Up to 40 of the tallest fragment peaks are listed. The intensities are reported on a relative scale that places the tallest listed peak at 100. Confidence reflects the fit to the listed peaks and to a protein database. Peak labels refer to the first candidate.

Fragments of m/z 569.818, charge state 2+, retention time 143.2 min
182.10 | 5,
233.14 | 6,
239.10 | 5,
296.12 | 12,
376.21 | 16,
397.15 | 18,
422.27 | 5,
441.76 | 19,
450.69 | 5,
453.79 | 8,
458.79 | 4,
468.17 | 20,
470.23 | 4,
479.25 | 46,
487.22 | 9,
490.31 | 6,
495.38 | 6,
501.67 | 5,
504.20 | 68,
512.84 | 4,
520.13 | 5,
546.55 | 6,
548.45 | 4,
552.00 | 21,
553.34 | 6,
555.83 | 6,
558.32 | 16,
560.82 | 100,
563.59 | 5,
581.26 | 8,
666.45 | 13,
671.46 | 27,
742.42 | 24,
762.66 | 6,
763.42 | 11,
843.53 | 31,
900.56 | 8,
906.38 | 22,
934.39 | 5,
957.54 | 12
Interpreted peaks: 182.10 = y1+ +Y; 239.10 = y2+ +G; 296.12 = y3+ +G; 397.15 = y4+ +T; 468.17 = y5+ +A; 581.26 = y6+ +I; 558.32 = b3+ +[+229.1629]-NTI; 671.46 = b4+ +I; 742.42 = b5+ +A; 843.53 = b6+ +T; 900.56 = b7+ +G; 957.54 = b8+ +G; 560.82 = p-H2O++
Candidates:
#1 [+229.1629]-NTIIATGGY (0.99)
Formula: C48[13C]4H84N11[15N]O16
Calculated mass: 1137.6233 Da
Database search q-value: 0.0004
Protein match: Succinate dehydrogenase [ubiquinone] flavoprotein subunit, mitochondrial (Sdha, Q920L2)
Protein positions: 243-251
Protein's organism: Rattus norvegicus
Observed mass: 1137.621 Da
Specificity: one end was not made by the enzyme

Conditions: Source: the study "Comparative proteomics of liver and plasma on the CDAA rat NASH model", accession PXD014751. The material is from Rattus norvegicus. The sample: strain: Han Wistar (RjHan:WI); time: 12 weeks on diet; diet: CDAA and CSAA animals mixed in one TMT plex. Cleavage enzyme: trypsin. Spectra were recorded on Orbitrap Fusion Lumos using CID fragmentation. Fragment m/z values are accurate only to about 0.5.